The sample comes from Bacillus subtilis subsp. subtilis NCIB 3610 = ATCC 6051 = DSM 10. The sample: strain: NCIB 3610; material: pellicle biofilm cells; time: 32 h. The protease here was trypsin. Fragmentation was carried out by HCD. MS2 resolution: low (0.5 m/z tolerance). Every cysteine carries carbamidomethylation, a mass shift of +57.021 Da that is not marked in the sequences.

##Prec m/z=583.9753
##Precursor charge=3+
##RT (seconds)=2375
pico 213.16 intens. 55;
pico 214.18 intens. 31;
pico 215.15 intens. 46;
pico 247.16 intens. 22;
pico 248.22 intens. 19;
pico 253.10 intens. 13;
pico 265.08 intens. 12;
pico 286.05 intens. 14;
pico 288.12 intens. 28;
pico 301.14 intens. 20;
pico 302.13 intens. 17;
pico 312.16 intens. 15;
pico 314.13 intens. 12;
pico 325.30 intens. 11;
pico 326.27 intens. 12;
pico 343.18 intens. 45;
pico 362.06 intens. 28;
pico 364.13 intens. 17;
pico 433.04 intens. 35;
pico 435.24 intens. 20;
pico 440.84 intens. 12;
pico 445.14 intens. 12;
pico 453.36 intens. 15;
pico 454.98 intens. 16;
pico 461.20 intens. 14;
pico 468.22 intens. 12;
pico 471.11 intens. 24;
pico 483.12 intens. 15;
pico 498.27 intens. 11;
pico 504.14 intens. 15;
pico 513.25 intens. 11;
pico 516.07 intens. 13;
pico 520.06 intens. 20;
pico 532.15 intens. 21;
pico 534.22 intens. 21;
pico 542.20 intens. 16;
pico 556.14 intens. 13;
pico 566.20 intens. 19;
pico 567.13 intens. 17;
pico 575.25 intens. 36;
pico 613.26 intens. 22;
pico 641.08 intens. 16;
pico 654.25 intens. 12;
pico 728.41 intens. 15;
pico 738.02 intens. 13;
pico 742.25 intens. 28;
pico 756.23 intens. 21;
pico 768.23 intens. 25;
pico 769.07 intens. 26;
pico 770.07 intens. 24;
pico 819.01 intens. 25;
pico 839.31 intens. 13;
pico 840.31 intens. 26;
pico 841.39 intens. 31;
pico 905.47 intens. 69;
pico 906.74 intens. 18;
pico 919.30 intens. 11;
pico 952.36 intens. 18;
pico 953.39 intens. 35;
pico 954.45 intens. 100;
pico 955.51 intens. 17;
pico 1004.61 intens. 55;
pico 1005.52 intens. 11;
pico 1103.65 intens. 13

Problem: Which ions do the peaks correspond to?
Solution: 905.47 y8; 1004.61 y9; 215.15 b2; 343.18 y3; 742.25 y7; 819.01 y15^2; 768.23 y14^2; 471.11 y4; 613.26 y6; 532.15 b5; 542.20 y5; 453.36 y8^2; 286.05 b3; 1103.65 y10; 1005.52 y9 isotope

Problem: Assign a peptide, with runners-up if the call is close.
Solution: {"ITADMDVVYEAAKPVK": "99%"}

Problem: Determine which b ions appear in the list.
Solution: b2, b3 and b5.

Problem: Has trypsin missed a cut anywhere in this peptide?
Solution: None were missed.

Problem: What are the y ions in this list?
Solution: y3, y4, y5, y6, y7, y8, y9, y10, y14 and y15.

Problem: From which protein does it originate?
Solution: Putative cell wall shaping protein YabE (yabE, P37546), residues 83 to 98 (other genes whose proteins hold it: 1).